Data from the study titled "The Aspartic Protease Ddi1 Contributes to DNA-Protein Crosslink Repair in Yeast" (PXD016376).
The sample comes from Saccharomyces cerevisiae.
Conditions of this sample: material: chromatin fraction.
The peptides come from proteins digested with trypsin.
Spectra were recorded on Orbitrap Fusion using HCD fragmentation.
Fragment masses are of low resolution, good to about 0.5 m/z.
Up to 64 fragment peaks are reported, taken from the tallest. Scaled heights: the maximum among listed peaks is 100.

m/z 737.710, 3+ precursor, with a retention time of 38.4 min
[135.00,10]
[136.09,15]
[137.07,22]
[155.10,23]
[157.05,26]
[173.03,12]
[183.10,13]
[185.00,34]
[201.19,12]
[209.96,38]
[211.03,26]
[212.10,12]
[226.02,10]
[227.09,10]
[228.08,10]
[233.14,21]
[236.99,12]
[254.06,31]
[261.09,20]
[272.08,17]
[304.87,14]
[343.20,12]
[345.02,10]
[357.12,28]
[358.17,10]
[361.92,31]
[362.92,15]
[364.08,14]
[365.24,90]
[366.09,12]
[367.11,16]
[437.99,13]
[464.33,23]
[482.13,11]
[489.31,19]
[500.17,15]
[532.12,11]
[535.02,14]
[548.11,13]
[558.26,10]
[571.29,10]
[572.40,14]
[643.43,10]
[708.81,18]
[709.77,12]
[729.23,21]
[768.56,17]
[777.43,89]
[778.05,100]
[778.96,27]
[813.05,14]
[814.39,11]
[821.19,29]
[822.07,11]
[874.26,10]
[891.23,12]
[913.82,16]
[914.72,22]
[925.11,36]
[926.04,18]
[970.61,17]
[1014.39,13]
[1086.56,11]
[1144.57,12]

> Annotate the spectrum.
{"y1": 155.10, "y3": 365.24, "y3²⁺": 183.10, "y4": 464.33, "y14²⁺": 777.43, "y15²⁺": 821.19, "y18²⁺": 970.61, "b2": 185.00, "b3": 272.08, "b5": 500.17, "b6": 571.29, "y1-H2O": 137.07, "b3-H2O": 254.06, "a2": 157.05, "b5-H2O or b10-H2O²⁺": 482.13, "y3 M+1": 366.09}

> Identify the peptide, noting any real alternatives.
SPSIDASPPENNSSHNIVPIK(+8)
P(correct): 0.99